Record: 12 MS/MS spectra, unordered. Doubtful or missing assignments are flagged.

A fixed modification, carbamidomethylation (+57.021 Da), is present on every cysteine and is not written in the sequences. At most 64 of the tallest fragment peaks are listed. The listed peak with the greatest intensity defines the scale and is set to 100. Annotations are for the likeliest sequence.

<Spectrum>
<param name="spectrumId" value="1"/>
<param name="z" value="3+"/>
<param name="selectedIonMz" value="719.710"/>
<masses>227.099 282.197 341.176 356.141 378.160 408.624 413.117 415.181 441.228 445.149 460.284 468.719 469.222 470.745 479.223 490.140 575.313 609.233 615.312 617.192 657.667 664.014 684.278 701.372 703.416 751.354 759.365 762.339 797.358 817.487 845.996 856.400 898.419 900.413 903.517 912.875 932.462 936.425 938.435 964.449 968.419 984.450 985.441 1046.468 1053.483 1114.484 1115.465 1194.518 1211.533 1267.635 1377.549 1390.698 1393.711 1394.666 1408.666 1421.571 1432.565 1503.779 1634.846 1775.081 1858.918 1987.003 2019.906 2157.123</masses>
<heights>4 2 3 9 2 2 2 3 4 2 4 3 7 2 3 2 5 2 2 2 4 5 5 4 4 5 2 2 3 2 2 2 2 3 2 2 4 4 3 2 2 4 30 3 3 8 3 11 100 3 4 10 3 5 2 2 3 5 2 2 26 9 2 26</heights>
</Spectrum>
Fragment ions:
y4: 460.284
y5: 575.313
y6: 703.416
y8: 903.517
y12: 1390.698
y13: 1503.779
y16: 1858.918
y17: 1987.003
precursor: 2157.123
Peptide candidates:
1. GLKPEELPTCESLKDTIAR (90%)
Intensity explained: 23% | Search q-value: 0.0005 | Species: Mus musculus

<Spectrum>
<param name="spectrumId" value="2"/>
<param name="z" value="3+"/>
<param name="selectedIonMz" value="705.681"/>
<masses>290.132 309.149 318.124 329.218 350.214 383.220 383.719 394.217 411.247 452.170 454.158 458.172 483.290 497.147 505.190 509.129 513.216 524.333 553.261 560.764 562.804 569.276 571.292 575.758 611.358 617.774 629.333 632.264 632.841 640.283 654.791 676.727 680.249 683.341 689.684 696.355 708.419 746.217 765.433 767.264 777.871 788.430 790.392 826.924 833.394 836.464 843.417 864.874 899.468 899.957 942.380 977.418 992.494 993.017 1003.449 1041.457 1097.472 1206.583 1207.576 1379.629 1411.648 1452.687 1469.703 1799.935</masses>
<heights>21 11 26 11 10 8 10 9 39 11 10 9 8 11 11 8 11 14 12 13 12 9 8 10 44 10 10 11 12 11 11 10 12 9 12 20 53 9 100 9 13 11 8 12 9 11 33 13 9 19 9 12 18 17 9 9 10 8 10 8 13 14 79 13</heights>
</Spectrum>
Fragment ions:
y3: 411.247
y4: 524.333
y5: 611.358
y6: 708.419
y7: 765.433
y7(2+): 383.220
y8: 836.464
y13: 1469.703
y16(2+): 899.468
y17(2+): 992.494
b2: 318.124
b9(2+): 575.758
b10(2+): 640.283
y3-NH3: 394.217
y13-NH3: 1452.687
y14-H2O(2+): 790.392
a2: 290.132
int ISK: 329.218
int IVH: 350.214
int PEYD: 505.190
Peptide candidates:
1. MWISKPEYDEAGPSIVHR (99%)
Intensity explained: 50% | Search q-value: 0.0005 | Species: Mus musculus

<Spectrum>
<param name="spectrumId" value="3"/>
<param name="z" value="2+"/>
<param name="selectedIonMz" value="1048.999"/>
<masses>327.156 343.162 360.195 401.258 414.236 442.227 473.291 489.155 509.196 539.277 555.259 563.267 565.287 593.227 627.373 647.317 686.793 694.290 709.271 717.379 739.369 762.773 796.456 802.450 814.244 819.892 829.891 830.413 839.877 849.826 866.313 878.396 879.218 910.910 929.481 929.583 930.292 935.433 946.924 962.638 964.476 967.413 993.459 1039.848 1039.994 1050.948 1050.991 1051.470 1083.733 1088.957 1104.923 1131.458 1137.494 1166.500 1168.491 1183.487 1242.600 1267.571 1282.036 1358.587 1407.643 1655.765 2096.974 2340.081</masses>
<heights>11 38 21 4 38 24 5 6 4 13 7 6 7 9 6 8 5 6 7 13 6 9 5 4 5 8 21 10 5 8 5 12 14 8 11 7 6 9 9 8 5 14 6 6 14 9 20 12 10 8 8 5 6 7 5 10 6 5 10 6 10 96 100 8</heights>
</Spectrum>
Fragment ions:
y3: 360.195
y4: 473.291
y7: 830.413
y8: 929.481
y15: 1655.765
y17(2+): 935.433
b3: 343.162
b4: 442.227
b5: 539.277
b7: 739.369
b11: 1168.491
b12: 1267.571
a4: 414.236
precursor-H2O(2+): 1039.994
precursor: 2096.974
Peptide candidates:
1. INN[+0.9840]VPAEGENEVNNELANR (65%)
2. IN[+0.9840]NVPAEGENEVNNELANR (15%)
Localization is not certain.

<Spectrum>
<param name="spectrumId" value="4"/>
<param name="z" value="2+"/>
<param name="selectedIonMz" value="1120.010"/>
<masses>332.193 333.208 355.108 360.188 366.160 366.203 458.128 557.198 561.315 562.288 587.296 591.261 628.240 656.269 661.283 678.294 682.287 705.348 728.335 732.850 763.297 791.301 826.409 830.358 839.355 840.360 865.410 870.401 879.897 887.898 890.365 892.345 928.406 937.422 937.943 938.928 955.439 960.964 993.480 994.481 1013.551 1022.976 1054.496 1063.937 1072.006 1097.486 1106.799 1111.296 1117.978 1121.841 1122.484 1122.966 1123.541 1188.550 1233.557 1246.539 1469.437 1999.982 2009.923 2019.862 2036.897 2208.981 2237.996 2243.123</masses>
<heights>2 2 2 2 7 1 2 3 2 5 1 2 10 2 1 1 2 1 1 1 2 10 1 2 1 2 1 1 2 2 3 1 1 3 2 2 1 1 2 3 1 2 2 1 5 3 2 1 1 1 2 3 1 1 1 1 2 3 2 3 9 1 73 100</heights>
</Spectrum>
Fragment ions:
y3: 366.160
y5: 562.288
y17: 2009.923
b6: 728.335
b14(2+): 839.355
b15(2+): 887.898
b16(2+): 937.422
b17: 2036.897
y15-H2O(2+): 865.410
b14-H2O(2+): 830.358
b16-H2O(2+): 928.406
b17-NH3: 2019.862
Peptide candidates:
1. NN[+0.9840]YVVHPEFVSETCPVYPS (35%)
2. N[+0.9840]NYVVHPEFVSETCPVYPS (15%)
Localization is not certain.

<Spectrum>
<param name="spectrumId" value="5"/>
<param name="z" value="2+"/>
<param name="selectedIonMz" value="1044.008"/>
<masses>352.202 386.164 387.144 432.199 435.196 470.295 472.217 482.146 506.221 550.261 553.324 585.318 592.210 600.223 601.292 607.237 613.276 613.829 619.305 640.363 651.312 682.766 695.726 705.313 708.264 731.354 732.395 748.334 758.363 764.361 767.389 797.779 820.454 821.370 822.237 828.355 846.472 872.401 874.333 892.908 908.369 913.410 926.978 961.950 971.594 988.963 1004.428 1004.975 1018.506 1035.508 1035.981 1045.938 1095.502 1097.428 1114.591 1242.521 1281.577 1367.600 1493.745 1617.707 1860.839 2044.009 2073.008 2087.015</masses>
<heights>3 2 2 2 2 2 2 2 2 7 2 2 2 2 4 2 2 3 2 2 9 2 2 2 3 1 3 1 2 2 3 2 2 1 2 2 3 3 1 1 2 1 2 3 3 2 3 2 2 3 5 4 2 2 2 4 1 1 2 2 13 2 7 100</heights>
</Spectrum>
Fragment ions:
y4: 550.261
y5: 651.312
y10: 1242.521
y13: 1617.707
y15: 1860.839
b4: 470.295
b5: 585.318
b6: 732.395
y3-H2O: 435.196
precursor-NH3(2+): 1035.508
precursor: 2087.015
Peptide candidates:
1. LIKDDFLQQN[+0.9840]GYTPYDR (60%)
2. LIKDDFLQQ[+0.9840]NGYTPYDR (10%)
3. LIKDDFLQ[+0.9840]QNGYTPYDR (10%)
Localization is not certain.

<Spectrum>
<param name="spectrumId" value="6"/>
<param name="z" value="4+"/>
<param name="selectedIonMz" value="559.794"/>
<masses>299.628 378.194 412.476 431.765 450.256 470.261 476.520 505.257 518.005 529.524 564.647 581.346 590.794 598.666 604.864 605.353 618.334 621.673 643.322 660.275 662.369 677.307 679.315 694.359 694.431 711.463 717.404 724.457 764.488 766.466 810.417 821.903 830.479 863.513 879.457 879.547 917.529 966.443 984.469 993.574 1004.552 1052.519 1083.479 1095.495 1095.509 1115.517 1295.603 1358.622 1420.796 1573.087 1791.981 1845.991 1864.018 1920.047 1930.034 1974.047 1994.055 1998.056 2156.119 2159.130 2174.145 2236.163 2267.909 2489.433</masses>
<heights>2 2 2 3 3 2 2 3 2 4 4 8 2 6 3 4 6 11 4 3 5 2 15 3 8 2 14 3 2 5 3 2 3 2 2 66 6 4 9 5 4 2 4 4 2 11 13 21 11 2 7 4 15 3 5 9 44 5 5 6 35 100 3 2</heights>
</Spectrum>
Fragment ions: -
Peptide candidates: unidentified

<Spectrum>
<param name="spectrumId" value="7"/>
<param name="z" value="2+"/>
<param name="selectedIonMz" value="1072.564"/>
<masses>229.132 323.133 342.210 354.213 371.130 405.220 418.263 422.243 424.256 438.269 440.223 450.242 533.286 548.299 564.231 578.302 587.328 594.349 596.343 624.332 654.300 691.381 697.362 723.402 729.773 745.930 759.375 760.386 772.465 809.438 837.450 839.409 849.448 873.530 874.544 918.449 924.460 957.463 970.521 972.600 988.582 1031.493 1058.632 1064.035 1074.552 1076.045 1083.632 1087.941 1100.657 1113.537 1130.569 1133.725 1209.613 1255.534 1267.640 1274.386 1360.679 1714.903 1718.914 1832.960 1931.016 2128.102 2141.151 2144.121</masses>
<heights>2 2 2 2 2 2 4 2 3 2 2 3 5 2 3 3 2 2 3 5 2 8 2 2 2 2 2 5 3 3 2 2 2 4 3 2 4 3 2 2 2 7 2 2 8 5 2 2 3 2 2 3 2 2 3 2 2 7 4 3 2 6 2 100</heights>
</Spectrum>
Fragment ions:
y4: 418.263
y5: 533.286
y7: 809.438
y8: 924.460
y11: 1267.640
y17: 1931.016
b4: 450.242
b5: 578.302
b6: 691.381
precursor-NH3(2+): 1064.035
precursor: 2144.121
Peptide candidates:
1. NVVHQLSVTLEDLYN[+0.9840]GITK (55%)

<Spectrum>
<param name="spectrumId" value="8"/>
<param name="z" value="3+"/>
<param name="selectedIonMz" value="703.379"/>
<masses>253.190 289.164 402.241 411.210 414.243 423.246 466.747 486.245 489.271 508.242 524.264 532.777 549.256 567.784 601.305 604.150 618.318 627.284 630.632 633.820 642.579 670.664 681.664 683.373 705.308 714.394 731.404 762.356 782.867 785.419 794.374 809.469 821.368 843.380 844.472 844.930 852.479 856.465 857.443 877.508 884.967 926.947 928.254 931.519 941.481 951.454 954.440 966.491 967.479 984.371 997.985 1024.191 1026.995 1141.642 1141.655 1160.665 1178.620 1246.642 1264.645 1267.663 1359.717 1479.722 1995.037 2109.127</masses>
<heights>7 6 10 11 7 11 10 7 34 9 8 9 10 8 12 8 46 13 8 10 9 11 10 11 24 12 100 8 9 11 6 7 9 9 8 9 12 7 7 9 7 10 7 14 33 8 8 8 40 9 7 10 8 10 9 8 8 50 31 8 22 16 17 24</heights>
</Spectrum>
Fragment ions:
y2: 289.164
y3: 402.241
y4: 489.271
y5: 618.318
y6: 731.404
y7: 844.472
y8: 931.519
y10: 1141.655
y16(2+): 941.481
y17: 1995.037
b8: 967.479
b9(2+): 532.777
b11: 1264.645
b9-NH3(2+): 524.264
b11-H2O: 1246.642
b12-H2O: 1359.717
b15-H2O(2+): 844.930
Peptide candidates:
1. ILN[+0.9840]QRPEDPLSILESLNR (65%)
2. ILNQ[+0.9840]RPEDPLSILESLNR (25%)
Localization is not certain.
Species: Mus musculus

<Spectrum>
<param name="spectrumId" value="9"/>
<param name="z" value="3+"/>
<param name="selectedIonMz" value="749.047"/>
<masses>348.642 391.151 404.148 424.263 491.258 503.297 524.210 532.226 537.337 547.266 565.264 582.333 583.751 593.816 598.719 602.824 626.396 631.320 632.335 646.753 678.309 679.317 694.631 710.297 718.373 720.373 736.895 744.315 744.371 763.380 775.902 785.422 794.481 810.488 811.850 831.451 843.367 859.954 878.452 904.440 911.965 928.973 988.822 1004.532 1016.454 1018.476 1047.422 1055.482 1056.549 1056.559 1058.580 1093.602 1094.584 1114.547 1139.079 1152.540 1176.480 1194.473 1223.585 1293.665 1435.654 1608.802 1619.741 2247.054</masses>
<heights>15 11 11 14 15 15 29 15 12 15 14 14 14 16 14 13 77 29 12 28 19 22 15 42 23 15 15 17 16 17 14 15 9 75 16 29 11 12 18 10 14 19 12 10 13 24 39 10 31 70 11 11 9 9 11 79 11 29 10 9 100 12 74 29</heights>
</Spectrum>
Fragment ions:
y5: 547.266
y6: 678.309
y9: 1055.482
y10: 1152.540
y11: 1223.585
y13: 1435.654
y15: 1619.741
b6: 626.396
b8: 810.488
b11: 1093.602
b17(2+): 878.452
b15-NH3(2+): 775.902
int PSPDAP: 565.264
Peptide candidates:
1. RVVVTAPSPDAPMFVMGVN[+0.9840]EK (85%)
Intensity explained: 36% | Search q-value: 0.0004 | Species: Mus musculus

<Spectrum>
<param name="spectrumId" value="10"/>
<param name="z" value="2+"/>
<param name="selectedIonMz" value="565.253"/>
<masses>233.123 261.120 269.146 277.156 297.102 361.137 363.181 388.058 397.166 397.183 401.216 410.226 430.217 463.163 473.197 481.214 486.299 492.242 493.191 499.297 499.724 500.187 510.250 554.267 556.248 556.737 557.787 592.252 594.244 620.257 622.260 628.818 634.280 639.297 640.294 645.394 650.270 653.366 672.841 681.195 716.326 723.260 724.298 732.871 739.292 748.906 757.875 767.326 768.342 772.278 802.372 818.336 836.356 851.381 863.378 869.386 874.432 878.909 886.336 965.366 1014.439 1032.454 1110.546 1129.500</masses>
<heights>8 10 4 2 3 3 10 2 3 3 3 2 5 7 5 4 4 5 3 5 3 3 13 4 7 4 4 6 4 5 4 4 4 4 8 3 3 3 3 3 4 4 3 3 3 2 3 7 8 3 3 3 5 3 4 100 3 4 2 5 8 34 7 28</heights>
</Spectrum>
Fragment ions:
y3: 363.181
y4: 510.250
y5: 639.297
y6: 768.342
y7: 869.386
y8: 1032.454
b2: 261.120
b5: 620.257
b6: 767.326
y4-H2O: 492.242
y5-NH3: 622.260
y7-H2O: 851.381
y8-H2O: 1014.439
b4-H2O: 473.197
b7-H2O: 836.356
precursor-H2O(2+): 556.248
precursor-NH3(2+): 556.737
precursor: 1129.500
int EEFS: 493.191
Peptide candidates:
1. PYTEEFSEK (99%)
Intensity explained: 61% | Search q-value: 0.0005 | Species: Mus musculus

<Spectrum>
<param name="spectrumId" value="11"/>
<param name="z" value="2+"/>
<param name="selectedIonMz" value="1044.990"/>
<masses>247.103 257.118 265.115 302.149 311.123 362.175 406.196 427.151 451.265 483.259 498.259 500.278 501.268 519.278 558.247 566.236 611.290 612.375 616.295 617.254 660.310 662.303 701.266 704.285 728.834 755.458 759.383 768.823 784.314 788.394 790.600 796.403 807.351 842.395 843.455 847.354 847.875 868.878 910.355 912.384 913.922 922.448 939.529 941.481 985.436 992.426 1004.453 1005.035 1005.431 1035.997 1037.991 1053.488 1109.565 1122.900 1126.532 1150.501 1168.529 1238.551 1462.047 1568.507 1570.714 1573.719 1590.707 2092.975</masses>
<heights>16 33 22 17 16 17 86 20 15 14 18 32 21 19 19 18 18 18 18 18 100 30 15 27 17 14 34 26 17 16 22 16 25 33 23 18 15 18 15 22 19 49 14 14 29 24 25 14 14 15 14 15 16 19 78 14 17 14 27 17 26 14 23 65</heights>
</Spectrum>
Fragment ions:
y4: 500.278
y5: 660.310
y6: 759.383
y7: 922.448
y9: 1126.532
y13: 1570.714
y14(2+): 842.395
b3: 406.196
b4: 519.278
y4-NH3: 483.259
y11-H2O(2+): 662.303
b4-H2O: 501.268
b5-H2O: 616.295
b10-NH3: 1150.501
a2: 265.115
precursor-H2O(2+): 1035.997
Peptide candidates:
1. YEIIDNSQGFYVCPVER (90%)
Intensity explained: 38% | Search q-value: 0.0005 | Species: Mus musculus

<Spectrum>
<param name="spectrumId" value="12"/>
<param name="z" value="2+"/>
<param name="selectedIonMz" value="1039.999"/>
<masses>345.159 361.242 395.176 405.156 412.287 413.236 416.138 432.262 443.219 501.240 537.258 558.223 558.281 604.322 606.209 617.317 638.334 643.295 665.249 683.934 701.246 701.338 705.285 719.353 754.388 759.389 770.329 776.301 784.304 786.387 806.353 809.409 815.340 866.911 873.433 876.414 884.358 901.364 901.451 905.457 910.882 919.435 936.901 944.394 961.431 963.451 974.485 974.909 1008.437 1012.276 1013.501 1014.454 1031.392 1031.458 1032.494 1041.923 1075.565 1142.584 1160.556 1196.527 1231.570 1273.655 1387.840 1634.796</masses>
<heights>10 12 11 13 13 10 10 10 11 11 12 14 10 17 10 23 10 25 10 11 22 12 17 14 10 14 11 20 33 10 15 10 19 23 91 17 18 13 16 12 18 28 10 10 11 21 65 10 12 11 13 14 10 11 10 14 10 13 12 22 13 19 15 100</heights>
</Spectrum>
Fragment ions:
y3: 361.242
y5: 604.322
y6: 719.353
y8: 873.433
y9: 974.485
y10: 1160.556
y11: 1273.655
y14: 1634.796
b6: 643.295
b7: 806.353
b8: 919.435
y6-H2O: 701.338
y15-NH3(2+): 866.911
Peptide candidates:
1. ETVDPTYLWTGPN[+0.9840]ENTLK (85%)
2. ETVDPTYLWTGPNEN[+0.9840]TLK (15%)
Localization is not certain.
Intensity explained: 38% | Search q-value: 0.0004 | Species: Mus musculus

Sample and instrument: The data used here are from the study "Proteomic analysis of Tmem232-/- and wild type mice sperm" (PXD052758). Sample species: Mus musculus. Digestion was done with trypsin. Instrument used: timsTOF Pro. Fragment m/z values are singly charged equivalents where a charge could be assigned, and as recorded otherwise.